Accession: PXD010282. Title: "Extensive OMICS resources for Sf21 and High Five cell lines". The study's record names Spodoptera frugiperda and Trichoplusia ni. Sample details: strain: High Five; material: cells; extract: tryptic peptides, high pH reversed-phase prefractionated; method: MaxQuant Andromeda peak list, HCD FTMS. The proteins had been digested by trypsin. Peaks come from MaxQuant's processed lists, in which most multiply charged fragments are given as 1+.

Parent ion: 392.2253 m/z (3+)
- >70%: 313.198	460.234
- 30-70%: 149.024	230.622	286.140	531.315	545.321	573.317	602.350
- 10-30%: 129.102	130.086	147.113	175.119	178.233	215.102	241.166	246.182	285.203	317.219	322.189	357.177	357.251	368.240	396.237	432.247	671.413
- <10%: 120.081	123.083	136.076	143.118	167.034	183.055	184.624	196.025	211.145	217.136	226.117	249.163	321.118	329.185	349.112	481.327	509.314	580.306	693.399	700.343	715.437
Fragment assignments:
mz,ion
129.102,y1-H2O+
130.086,y1-NH3+
147.113,y1+
215.102,int VD
230.622,b4++
246.182,y2+
285.203,a3+
286.140,int AVD
313.198,b3+
317.219,y3+
357.177,int AVDA
396.237,b4-CH4SO+
432.247,y4+
460.234,b4+
531.315,y5+
545.321,a5+
573.317,b5+
602.350,y6+
715.437,y7+
Possible peptides: {"RGVM(ox)LAVDAVK": 0.50, "RGVM(ox)IAVDAVK": 0.50}